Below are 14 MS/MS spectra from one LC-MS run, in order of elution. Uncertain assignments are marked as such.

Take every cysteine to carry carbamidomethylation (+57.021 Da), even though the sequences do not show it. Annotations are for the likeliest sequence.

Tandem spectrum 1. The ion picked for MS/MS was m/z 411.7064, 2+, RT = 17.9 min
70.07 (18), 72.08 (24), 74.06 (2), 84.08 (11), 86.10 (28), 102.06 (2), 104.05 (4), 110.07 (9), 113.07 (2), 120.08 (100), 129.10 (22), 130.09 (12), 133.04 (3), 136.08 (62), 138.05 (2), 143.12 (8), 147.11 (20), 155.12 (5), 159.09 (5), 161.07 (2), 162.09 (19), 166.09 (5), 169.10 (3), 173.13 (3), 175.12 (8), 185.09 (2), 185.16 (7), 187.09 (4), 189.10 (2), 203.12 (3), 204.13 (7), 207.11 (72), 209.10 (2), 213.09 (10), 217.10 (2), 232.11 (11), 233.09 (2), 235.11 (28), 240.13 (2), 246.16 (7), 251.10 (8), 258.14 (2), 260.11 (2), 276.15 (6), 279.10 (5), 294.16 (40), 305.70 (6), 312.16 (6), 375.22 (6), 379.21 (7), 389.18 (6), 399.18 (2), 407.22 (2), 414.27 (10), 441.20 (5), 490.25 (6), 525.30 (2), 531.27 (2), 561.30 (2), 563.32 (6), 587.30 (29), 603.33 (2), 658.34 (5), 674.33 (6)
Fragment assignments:
Imm-P	70.07
Imm-V	72.08
Imm-K-NH3	84.08
Imm-E	102.06
Imm-F	120.08
y1-H2O	129.10
y1-NH3	130.09
y1	147.11
int. SP	185.09
a2	207.11
int. PD	213.09
b2-H2O	217.10
b2	235.11
y2-H2O	258.14
y2	276.15
y5^2	294.16
int. PDV	312.16
y3	375.22
int. PDVE	441.20
y4	490.25
y5	587.30
y6	674.33
Candidates, best first:
* FSPDVEK picked at isotope +1 (99%)
Mods: none | Organism: Psylliodes chrysocephalus | Neutral mass: 821.398 Da (M+1 peak)

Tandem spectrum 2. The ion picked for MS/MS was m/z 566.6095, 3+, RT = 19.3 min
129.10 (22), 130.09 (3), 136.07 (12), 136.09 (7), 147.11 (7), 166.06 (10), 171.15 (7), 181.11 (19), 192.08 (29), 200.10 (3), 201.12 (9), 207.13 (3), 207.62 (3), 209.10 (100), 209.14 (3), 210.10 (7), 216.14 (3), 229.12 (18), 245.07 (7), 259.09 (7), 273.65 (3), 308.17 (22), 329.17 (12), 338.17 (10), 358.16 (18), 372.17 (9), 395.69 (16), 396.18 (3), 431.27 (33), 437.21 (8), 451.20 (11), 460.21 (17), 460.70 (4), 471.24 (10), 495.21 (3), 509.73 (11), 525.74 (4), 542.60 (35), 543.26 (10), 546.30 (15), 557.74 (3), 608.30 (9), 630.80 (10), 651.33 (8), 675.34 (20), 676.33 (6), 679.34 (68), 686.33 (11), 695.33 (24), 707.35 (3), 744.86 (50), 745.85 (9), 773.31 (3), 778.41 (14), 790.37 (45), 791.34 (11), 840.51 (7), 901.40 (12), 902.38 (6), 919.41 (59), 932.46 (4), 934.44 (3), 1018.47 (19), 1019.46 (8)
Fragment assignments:
y1-H2O	129.10
y1-NH3	130.09
y1	147.11
a2	181.11
int. VE-CO	201.12
y3-NH3^2	207.62
b2	209.10
b4-H2O^2	210.10
y3^2	216.14
int. VE	229.12
int. ED	245.07
y4^2	273.65
b3	308.17
y5-H2O^2	329.17
y5^2	338.17
int. VEE	358.16
y6^2	395.69
y3	431.27
b4	437.21
y7-H2O^2	451.20
y7^2	460.21
y8^2	509.73
y13^3	542.60
y4	546.30
y10^2	630.80
y5	675.34
b6	679.34
y11-H2O^2	686.33
y11^2	695.33
y12^2	744.86
b7	778.41
y6	790.37
y7-H2O	901.40
y7-NH3	902.38
y7	919.41
y8	1018.47
Candidates, best first:
* AHVEELVEDEDQRK picked at isotope +1 (99%)
Mods: none | Organism: Psylliodes chrysocephalus | Neutral mass: 1696.807 Da (M+1 peak)

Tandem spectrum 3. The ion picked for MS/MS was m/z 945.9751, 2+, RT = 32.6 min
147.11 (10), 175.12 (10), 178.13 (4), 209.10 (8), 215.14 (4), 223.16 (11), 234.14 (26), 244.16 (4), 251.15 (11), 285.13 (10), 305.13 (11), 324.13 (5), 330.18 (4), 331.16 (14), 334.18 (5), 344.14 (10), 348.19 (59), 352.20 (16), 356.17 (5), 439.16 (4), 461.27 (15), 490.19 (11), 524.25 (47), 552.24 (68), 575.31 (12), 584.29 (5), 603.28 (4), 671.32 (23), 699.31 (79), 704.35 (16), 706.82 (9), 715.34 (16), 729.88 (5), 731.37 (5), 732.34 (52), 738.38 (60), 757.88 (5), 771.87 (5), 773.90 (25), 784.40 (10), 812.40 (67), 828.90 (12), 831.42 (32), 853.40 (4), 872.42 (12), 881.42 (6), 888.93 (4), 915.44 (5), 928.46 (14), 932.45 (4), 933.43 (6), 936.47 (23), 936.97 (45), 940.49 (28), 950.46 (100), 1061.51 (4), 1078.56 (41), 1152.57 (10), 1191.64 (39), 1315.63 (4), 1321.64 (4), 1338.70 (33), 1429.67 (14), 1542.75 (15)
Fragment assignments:
y1	147.11
int. AH	209.10
y2	234.14
int. HF	285.13
int. DAH	324.13
y3-H2O	330.18
y3-NH3	331.16
b3	344.14
y3	348.19
int. AHF	356.17
y4	461.27
int. PDYN	490.19
a5	524.25
b5	552.24
y5	575.31
int. PDYNI	603.28
a6	671.32
b6	699.31
b12-NH3^2	706.82
b12^2	715.34
y12-NH3^2	729.88
y6	738.38
b13^2	771.87
y13^2	773.90
a7	784.40
b7	812.40
b14^2	828.90
y14^2	831.42
y7	853.40
b15^2	872.42
y15^2	888.93
y8-H2O	932.45
y8-NH3	933.43
prec-H2O^2	936.47
prec-NH3^2	936.97
b8	940.49
y8	950.46
y9-NH3	1061.51
y9	1078.56
b10	1152.57
y10	1191.64
b11	1315.63
y11	1338.70
b12	1429.67
b13	1542.75
Candidates, best first:
* LDDAHFLKPDYNINSK picked at isotope +1 (99%)
Mods: none | Organism: Psylliodes chrysocephalus | Neutral mass: 1889.936 Da (M+1 peak)

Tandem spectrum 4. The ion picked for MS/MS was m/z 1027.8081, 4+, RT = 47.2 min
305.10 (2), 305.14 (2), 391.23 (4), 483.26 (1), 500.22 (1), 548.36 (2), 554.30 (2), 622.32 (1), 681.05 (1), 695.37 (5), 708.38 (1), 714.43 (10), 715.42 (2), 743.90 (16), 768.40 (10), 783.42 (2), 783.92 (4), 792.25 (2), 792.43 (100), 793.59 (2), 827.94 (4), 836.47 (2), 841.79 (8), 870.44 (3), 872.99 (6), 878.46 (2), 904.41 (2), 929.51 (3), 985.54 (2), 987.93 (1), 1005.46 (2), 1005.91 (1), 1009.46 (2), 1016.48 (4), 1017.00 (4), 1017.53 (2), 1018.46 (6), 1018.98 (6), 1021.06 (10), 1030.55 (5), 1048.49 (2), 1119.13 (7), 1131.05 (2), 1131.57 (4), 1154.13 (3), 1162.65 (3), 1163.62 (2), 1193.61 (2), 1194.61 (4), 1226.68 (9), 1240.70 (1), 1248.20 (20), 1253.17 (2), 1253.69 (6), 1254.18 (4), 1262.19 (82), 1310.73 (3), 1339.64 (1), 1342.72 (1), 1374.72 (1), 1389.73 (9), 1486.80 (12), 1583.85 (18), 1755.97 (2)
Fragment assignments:
int. PPPV	391.23
int. PVSQA	483.26
b6-NH3	622.32
b19^3	681.05
y13^2	695.37
y14^2	743.90
b7	768.40
y15-H2O^2	783.42
y15-NH3^2	783.92
y15^2	792.43
y16^2	827.94
b24^3	841.79
b16^2	872.99
y9	929.51
b18^2	985.54
b19^2	1021.06
y10	1030.55
b21^2	1119.13
b22-NH3^2	1154.13
b22^2	1162.65
y11	1193.61
y11 13C	1194.61
b23^2	1226.68
b24-H2O^2	1253.17
b24-NH3^2	1253.69
b24^2	1262.19
b25^2	1310.73
b13	1374.72
y13	1389.73
y14	1486.80
y15	1583.85
Candidates, best first:
* QASRPVEPPPTTITLRPQAPVSQAPPPVYTSQPATANLK picked at isotope +2 (90%)
Mods: none | Organism: Psylliodes chrysocephalus | Neutral mass: 4107.203 Da (M+2 peak)

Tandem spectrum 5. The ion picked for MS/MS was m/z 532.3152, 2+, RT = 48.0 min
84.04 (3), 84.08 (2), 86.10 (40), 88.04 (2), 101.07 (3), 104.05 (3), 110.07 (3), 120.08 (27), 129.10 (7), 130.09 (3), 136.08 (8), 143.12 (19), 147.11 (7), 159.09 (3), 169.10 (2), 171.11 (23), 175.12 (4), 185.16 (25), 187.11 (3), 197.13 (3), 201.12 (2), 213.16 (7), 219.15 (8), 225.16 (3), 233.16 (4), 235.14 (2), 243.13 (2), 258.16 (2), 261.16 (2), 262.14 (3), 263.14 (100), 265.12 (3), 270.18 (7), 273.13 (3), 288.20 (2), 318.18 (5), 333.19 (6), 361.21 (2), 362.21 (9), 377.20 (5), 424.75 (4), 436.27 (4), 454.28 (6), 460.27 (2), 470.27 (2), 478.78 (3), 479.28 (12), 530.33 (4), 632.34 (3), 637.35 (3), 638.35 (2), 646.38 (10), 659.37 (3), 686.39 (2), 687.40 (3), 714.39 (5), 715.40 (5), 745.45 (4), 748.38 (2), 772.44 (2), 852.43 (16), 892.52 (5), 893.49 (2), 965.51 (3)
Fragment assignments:
Imm-K-NH3	84.08
Imm-L/I	86.10
Imm-D	88.04
Imm-F	120.08
y1-H2O	129.10
y1-NH3	130.09
a2	143.12
y1	147.11
b2	171.11
y2	262.14
b3	318.18
y3	361.21
y4	460.27
y6	646.38
y7	745.45
y8	892.52
Candidates, best first:
* GIFVSVVVDK picked at isotope +1 (99%)
Mods: none | Organism: Psylliodes chrysocephalus | Neutral mass: 1062.616 Da (M+1 peak)

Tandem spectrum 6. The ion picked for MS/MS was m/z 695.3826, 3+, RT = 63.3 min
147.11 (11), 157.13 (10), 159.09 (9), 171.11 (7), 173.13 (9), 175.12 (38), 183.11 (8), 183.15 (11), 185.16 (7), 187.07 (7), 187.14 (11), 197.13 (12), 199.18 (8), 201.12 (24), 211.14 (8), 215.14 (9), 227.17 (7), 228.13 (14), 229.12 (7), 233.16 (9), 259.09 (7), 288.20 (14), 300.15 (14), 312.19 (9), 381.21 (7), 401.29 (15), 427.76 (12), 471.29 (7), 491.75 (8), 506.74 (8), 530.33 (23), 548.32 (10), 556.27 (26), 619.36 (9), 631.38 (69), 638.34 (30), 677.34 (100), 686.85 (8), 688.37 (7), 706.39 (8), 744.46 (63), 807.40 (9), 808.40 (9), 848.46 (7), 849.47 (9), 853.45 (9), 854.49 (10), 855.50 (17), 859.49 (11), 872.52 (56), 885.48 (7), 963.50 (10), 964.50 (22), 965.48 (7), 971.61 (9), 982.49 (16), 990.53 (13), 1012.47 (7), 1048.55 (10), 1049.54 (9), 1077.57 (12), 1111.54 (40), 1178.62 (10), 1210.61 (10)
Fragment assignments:
y1	175.12
int. LT-CO	187.14
b2	197.13
int. LI-CO	199.18
int. EV-CO	201.12
int. LT	215.14
int. LI	227.17
int. VQ	228.13
int. EV	229.12
int. EE	259.09
y2	288.20
y3	401.29
y7-H2O^2	427.76
b9^2	491.75
y4	530.33
b5	548.32
b10^2	556.27
b6	619.36
y5	631.38
b7-H2O	688.37
b7	706.39
y6	744.46
b8	853.45
y7-NH3	855.50
y7	872.52
b9-H2O	964.50
b9	982.49
b10	1111.54
b11	1210.61
Candidates, best first:
* VPTHIASFEEVQLTELIR picked at isotope +2 (99%)
Mods: none | Organism: Psylliodes chrysocephalus | Neutral mass: 2083.126 Da (M+2 peak)

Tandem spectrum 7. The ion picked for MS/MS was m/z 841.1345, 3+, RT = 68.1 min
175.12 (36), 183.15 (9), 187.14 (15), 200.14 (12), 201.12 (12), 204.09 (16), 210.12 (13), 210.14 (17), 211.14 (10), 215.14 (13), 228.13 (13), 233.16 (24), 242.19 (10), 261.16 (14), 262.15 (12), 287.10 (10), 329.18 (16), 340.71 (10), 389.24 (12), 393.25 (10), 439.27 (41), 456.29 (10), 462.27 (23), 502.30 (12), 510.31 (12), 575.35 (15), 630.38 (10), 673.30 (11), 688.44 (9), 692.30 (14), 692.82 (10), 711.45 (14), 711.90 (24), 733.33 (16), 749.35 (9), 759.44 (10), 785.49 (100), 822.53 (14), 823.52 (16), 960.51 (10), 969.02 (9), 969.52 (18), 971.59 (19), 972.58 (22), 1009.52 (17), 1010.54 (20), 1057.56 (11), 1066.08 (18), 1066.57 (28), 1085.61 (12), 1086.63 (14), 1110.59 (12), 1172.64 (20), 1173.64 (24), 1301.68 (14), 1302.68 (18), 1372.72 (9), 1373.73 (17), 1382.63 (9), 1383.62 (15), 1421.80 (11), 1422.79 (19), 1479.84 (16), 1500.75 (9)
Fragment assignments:
y1	175.12
a2	233.16
b2	261.16
y2	262.15
b6^2	340.71
b7^2	389.24
y7^2	393.25
y4	462.27
int. PPPPI	502.30
int. WPLL	510.31
y5	575.35
y6	688.44
y7	785.49
y9	1085.61
y10	1172.64
y10 13C	1173.64
y11	1301.68
y11 13C	1302.68
y12	1372.72
y12 13C	1373.73
Candidates, best first:
* FLKPPPPIQQAESNWPLLTVSR picked at isotope +3 (85%)
* FLKPPPPIQ[Deamidated]QAESNWPLLTVSR picked at isotope +2 (10%)
A deamidated peptide is hard to tell from a heavier isotope of the unmodified one.
Mods: none | Organism: Psylliodes chrysocephalus | Neutral mass: 2520.382 Da (M+3 peak)

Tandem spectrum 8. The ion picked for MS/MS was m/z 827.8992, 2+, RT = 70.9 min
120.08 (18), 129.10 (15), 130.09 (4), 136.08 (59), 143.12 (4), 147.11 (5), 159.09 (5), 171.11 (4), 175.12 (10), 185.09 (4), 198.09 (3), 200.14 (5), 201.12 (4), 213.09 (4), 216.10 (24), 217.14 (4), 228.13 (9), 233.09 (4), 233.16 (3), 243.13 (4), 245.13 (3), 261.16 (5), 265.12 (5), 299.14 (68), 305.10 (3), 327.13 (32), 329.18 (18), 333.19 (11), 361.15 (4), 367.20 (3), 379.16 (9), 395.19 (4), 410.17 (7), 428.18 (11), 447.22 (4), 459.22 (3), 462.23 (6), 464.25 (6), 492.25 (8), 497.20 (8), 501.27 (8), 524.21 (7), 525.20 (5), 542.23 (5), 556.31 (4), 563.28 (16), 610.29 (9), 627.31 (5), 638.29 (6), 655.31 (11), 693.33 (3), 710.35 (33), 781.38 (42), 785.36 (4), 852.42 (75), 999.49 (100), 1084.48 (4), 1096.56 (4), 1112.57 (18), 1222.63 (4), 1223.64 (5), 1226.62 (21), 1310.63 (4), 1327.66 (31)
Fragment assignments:
Imm-F	120.08
Imm-Y	136.08
y1	175.12
int. TN-H2O	198.09
int. NL-CO	200.14
int. TN	216.10
int. NL	228.13
int. LF-CO	233.16
int. LF	261.16
int. YT	265.12
a2	299.14
b2	327.13
int. TNL	329.18
y3	333.19
int. YTN-H2O	361.15
int. YTN	379.16
b3-H2O	410.17
b3	428.18
y4	462.23
int. YTNL	492.25
b4-H2O	524.21
b4-NH3	525.20
b4	542.23
y5	563.28
a5	627.31
b5	655.31
y6	710.35
y7	781.38
y8	852.42
y9	999.49
y10	1112.57
y11	1226.62
y12-NH3	1310.63
y12	1327.66
Candidates, best first:
* YYTNLFAAFTESAR picked at isotope +1 (99%)
Mods: none | Organism: Psylliodes chrysocephalus | Neutral mass: 1653.784 Da (M+1 peak)

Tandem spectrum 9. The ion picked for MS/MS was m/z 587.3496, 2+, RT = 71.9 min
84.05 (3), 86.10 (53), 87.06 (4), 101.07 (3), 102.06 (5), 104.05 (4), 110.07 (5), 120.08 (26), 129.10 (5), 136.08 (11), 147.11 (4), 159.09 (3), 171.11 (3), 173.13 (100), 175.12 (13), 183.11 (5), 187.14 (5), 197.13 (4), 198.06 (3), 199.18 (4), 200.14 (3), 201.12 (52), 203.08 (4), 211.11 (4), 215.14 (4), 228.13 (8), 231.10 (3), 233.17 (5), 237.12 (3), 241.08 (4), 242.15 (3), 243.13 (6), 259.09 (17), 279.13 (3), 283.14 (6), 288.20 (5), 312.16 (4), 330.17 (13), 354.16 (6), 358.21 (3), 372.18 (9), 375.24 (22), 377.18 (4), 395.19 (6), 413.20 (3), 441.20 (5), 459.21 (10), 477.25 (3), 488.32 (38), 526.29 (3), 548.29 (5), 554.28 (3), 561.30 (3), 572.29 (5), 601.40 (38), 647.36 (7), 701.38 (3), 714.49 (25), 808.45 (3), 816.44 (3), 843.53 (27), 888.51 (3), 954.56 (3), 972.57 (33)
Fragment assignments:
Imm-E-H2O	84.05
Imm-L/I	86.10
Imm-E	102.06
a2	173.13
y1	175.12
b2-H2O	183.11
b2	201.12
int. LE-CO	215.14
int. EE-CO	231.10
int. EE-H2O	241.08
int. LE	243.13
int. EE	259.09
y2	288.20
b3-H2O	312.16
b3	330.17
int. LEE-H2O	354.16
y3-NH3	358.21
int. LEE	372.18
y3	375.24
b4-H2O	441.20
b4	459.21
y4	488.32
b5-H2O	554.28
b5	572.29
y5	601.40
y6	714.49
y7	843.53
y8-H2O	954.56
y8	972.57
Candidates, best first:
* SLEELIISLR picked at isotope +1 (99%)
Mods: none | Organism: Psylliodes chrysocephalus | Neutral mass: 1172.685 Da (M+1 peak)

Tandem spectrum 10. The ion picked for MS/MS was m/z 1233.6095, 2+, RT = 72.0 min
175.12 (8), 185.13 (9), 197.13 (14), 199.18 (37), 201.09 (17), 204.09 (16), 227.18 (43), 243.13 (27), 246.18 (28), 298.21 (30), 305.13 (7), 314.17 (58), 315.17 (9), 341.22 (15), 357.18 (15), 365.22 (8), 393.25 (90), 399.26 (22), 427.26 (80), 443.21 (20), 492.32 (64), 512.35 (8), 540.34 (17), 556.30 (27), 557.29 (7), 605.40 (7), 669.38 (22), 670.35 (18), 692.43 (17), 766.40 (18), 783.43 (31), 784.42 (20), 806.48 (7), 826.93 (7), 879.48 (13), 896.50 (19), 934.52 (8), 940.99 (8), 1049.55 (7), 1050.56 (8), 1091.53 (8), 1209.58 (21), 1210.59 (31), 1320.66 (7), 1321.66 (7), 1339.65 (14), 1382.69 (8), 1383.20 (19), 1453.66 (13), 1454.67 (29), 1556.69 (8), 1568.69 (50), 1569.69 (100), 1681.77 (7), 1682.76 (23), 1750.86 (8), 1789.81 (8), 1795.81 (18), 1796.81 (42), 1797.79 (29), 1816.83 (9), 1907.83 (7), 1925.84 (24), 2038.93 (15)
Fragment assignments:
int. LA	185.13
a2	199.18
int. AE	201.09
b2	227.18
int. EL	243.13
y2	246.18
b3	298.21
int. LAE	314.17
int. LEN	357.18
y3	393.25
a4	399.26
b4	427.26
int. AELE	443.21
y4	492.32
a5	512.35
b5	540.34
y5	605.40
b6	669.38
y6	692.43
b7-NH3	766.40
b7	783.43
y7	806.48
b8-NH3	879.48
b8	896.50
y9	1049.55
y9 13C	1050.56
y10	1209.58
y10 13C	1210.59
y12	1453.66
y12 13C	1454.67
y13	1568.69
y13 13C	1569.69
y14	1681.77
y15	1795.81
y15 13C	1796.81
y16-NH3	1907.83
Candidates, best first:
* ILAELENIDDECDQNSIVFVK picked at isotope +2 (85%)
Mods: only the fixed ones | Organism: Psylliodes chrysocephalus | Neutral mass: 2465.204 Da (M+2 peak)

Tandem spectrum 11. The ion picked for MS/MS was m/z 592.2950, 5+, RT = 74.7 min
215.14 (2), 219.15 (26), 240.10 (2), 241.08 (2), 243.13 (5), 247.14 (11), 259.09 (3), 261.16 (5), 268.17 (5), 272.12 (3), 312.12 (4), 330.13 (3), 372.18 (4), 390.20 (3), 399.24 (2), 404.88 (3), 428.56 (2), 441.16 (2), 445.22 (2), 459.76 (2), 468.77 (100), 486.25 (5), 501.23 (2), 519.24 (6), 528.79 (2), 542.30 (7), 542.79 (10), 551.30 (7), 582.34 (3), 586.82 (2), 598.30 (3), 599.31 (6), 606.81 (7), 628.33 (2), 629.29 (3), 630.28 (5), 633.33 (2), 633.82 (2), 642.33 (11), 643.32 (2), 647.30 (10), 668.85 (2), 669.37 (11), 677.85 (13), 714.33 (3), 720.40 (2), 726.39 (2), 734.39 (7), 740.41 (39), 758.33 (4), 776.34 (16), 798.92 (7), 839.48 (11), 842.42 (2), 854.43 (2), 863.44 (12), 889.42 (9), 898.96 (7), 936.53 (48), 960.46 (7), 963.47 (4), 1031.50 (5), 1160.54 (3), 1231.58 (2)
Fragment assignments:
y2	261.16
int. AEA	272.12
int. EAE-H2O	312.12
int. EAE	330.13
y3-H2O	372.18
y3	390.20
b3	399.24
b10^3	404.88
b11^3	428.56
y7^2	445.22
b8^2	486.25
y4-H2O	501.23
y4	519.24
b9^2	542.79
b10-NH3^2	598.30
b5	599.31
b10^2	606.81
y5-H2O	629.29
y5-NH3	630.28
b11-H2O^2	633.33
b11-NH3^2	633.82
b11^2	642.33
y5	647.30
b12-H2O^2	668.85
b12^2	677.85
b13^2	734.39
y6-H2O	758.33
y6	776.34
b14^2	798.92
b15-H2O^2	854.43
b15^2	863.44
y7	889.42
b16^2	898.96
y8	960.46
b17^2	963.47
y9	1031.50
y10	1160.54
y11	1231.58
Candidates, best first:
* RLEAEKDELQAALEEAEAALEQEENK picked at isotope +1 (99%)
Mods: none | Organism: Psylliodes chrysocephalus | Neutral mass: 2956.439 Da (M+1 peak)

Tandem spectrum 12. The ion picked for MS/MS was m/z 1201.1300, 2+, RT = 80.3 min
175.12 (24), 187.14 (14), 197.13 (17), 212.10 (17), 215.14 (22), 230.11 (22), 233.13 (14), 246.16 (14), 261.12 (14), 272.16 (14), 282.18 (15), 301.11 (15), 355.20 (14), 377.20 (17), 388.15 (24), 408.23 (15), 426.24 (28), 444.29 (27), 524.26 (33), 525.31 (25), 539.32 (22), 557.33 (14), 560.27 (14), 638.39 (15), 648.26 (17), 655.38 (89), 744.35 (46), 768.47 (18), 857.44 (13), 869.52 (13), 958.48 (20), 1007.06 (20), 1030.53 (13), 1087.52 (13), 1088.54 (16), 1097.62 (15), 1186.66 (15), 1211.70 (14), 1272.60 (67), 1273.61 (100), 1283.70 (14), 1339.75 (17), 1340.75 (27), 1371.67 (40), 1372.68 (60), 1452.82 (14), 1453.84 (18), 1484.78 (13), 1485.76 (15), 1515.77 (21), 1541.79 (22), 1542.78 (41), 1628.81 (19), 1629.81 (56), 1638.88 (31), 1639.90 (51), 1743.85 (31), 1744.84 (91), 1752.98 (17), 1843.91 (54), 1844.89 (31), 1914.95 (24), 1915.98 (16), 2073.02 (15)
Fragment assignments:
y1	175.12
a2	187.14
b2-H2O	197.13
int. GTA-H2O	212.10
b2	215.14
int. GTA	230.11
y2	246.16
int. TIG	272.16
y3	377.20
y4	524.26
b6-H2O	539.32
b6	557.33
b7-H2O	638.39
y6	744.35
y7	857.44
y8	958.48
y9	1087.52
y9 13C	1088.54
y11	1272.60
y11 13C	1273.61
y12	1371.67
y12 13C	1372.68
y13	1484.78
y14	1541.79
b16	1542.78
y15	1628.81
y15 13C	1629.81
b17-NH3	1638.88
y16	1743.85
Candidates, best first:
* ITIGTAVDSGLVANETLGYFMAR picked at isotope +2 (60%)
* ITIGTAVDSGLVAN[Deamidated]ETLGYFMAR picked at isotope +1 (30%)
A deamidated peptide is hard to tell from a heavier isotope of the unmodified one.
Organism: Psylliodes chrysocephalus | Neutral mass: 2400.245 Da (M+2 peak)

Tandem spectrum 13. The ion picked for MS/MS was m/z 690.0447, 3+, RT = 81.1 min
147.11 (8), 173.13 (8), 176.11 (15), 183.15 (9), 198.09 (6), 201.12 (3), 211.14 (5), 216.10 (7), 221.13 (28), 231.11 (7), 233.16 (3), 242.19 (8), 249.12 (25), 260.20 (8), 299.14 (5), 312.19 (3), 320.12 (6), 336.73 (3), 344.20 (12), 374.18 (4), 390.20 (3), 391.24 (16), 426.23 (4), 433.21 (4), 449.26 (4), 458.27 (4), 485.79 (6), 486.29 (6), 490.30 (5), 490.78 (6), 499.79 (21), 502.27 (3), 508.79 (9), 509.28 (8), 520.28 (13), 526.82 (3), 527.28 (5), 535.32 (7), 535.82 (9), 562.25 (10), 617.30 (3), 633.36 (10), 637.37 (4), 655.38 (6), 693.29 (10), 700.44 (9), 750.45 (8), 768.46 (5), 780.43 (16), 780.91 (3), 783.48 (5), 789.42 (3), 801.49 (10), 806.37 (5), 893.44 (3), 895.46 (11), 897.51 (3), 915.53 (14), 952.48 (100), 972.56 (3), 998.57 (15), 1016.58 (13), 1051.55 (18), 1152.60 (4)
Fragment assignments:
y1	147.11
int. TV-CO	173.13
int. PI-CO	183.15
int. TN-H2O	198.09
int. TV	201.12
int. PI	211.14
int. TN	216.10
a2	221.13
b2-H2O	231.11
y2-H2O	242.19
b2	249.12
y2	260.20
int. PIT	312.19
int. GDF	320.12
b3-H2O	344.20
int. LEM	374.18
int. FLE	390.20
y3	391.24
int. PITN	426.23
int. GDFL	433.21
b8-H2O^2	449.26
b8^2	458.27
b4	490.30
b9-H2O^2	499.79
y4-H2O	502.27
b9^2	508.79
y4	520.28
int. PITNT	527.28
y5	633.36
b6	700.44
y6	780.43
y14-NH3^2	780.91
b7-H2O	783.48
y14^2	789.42
b7	801.49
y7	895.46
b8	915.53
y8	952.48
b9-H2O	998.57
b9	1016.58
y9	1051.55
y10	1152.60
Candidates, best first:
* FTLKPITNTVGDFLEMLK picked at isotope +1 (99%)
Mods: none | Organism: Psylliodes chrysocephalus | Neutral mass: 2067.112 Da (M+1 peak)

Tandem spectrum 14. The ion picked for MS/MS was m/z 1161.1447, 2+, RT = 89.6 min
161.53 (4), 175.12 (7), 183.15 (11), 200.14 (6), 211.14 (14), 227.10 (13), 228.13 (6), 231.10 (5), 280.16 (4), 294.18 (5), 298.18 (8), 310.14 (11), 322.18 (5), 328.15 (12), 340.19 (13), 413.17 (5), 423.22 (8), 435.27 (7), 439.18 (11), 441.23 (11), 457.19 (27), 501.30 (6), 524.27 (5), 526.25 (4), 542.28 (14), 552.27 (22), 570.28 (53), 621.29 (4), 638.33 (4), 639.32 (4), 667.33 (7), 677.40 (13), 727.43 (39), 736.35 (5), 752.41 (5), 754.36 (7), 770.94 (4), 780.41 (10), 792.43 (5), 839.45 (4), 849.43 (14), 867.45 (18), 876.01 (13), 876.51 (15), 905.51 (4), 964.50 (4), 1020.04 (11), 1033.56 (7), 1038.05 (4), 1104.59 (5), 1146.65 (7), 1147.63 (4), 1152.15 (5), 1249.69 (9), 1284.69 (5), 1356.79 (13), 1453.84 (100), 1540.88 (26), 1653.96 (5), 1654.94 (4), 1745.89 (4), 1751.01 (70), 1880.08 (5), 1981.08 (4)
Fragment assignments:
y1	175.12
a2	183.15
b2	211.14
int. PE	227.10
int. ET	231.10
int. PLS-H2O	280.16
int. PLS	298.18
int. PET-H2O	310.14
int. PET	328.15
b3	340.19
b4-H2O	423.22
y3	435.27
b4	441.23
int. PETE	457.19
a5	542.28
b5-H2O	552.27
b5	570.28
b6	667.33
y5	677.40
y12^2	727.43
a7	752.41
y13^2	770.94
b7	780.41
y6	792.43
a8	839.45
b8-H2O	849.43
b8	867.45
y15^2	876.01
y15^2 13C	876.51
y7	905.51
b9	964.50
y8	1033.56
y9	1146.65
y11	1356.79
y12	1453.84
y13	1540.88
y14	1653.96
y15	1751.01
Candidates, best first:
* LPETEPLSPPILQLDEILFR picked at isotope +1 (99%)
Mods: none | Organism: Psylliodes chrysocephalus | Neutral mass: 2320.275 Da (M+1 peak)

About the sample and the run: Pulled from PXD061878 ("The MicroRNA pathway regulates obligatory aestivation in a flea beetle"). The sample material stems from Psylliodes chrysocephalus. Sample conditions: material: whole body, adult females (pool of 4). Digestion of the proteins employed trypsin. MS2 spectra: HCD, acquired on Q Exactive.